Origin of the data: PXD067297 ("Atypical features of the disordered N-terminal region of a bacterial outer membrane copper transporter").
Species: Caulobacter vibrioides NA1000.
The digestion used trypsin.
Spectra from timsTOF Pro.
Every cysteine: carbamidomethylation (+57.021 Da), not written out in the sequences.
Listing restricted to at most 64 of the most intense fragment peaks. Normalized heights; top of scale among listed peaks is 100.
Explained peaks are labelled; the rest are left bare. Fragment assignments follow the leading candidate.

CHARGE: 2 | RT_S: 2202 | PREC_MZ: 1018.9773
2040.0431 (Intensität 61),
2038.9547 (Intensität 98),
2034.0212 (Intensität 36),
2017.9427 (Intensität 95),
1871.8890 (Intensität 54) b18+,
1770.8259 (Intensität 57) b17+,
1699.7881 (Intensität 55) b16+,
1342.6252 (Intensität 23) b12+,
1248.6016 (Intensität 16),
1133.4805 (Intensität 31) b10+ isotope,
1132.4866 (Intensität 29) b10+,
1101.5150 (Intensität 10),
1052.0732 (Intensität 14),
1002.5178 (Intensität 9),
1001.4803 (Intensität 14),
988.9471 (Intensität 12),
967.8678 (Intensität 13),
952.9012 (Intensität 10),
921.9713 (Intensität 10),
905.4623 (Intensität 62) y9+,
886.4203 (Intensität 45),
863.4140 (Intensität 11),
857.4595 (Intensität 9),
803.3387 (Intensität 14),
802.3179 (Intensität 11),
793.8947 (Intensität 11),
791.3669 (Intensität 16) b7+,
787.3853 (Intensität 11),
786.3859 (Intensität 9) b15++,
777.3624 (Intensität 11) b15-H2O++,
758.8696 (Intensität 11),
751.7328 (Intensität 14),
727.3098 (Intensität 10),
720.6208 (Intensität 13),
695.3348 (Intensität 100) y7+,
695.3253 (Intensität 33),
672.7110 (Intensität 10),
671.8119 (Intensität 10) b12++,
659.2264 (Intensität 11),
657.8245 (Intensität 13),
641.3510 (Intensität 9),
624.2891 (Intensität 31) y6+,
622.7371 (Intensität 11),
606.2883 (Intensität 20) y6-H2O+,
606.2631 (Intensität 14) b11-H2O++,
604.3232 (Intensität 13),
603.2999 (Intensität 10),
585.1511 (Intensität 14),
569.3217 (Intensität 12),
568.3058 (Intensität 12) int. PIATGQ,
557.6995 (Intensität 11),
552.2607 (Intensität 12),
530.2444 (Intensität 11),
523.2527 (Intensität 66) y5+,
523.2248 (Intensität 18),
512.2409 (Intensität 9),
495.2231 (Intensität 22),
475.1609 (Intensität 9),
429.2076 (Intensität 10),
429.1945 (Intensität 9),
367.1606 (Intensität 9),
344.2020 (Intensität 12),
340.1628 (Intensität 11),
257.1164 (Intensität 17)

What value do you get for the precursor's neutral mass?
2035.940 Da, which is the difference m/z − 1.00728 multiplied by 2.

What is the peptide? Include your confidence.
AVAYDRDPEDPIATGQATF
Chance of being right: 99%

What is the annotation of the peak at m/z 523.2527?
That peak, m/z 523.2527, is y5+: the last 5 residues (GQATF), charge 1+.